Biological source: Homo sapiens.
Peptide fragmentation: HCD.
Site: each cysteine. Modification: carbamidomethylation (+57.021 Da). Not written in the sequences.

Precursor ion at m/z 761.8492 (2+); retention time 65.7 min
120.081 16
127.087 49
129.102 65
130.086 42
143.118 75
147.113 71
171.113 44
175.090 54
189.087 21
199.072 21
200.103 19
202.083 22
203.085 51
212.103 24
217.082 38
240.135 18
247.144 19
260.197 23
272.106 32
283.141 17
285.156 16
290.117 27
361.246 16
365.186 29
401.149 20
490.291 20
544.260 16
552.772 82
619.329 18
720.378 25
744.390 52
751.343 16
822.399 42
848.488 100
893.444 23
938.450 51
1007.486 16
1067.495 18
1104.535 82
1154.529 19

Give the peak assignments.
147.113 y1, 365.186 y3, 822.399 y8, 893.444 y9, 1007.486 y10, 1104.535 y11, 552.772 y11^2, 203.085 b2, 290.117 b3, 129.102 y1-H2O, 130.086 y1-NH3, 544.260 y11-NH3^2, 272.106 b3-H2O, 401.149 b4-H2O, 175.090 a2, 189.087 internal SE-CO, 199.072 internal SE-H2O, 212.103 internal PN, 217.082 internal SE, 283.141 internal PNA

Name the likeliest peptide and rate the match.
AMSEPNAGSDVVSMK [0.99]